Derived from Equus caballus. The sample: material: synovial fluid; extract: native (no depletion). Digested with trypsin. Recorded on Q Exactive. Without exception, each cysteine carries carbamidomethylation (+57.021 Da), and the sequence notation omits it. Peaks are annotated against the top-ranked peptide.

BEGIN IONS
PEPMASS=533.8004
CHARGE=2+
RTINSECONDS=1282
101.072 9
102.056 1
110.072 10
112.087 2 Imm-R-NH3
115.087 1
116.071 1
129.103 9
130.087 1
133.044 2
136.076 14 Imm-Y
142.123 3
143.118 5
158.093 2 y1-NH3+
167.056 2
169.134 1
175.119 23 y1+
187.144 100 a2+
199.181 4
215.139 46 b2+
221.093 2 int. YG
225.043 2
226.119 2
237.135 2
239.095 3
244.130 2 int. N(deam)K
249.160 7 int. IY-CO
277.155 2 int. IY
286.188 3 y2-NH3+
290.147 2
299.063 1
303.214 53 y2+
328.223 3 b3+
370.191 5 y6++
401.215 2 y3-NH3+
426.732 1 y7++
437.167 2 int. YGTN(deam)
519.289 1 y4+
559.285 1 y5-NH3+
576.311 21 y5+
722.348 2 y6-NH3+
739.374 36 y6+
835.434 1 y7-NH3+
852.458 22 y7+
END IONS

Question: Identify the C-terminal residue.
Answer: Arginine (R)

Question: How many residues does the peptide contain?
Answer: Number of residues: 9.

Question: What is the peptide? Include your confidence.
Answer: TLIYGTN(deam)KR
Confidence: 0.99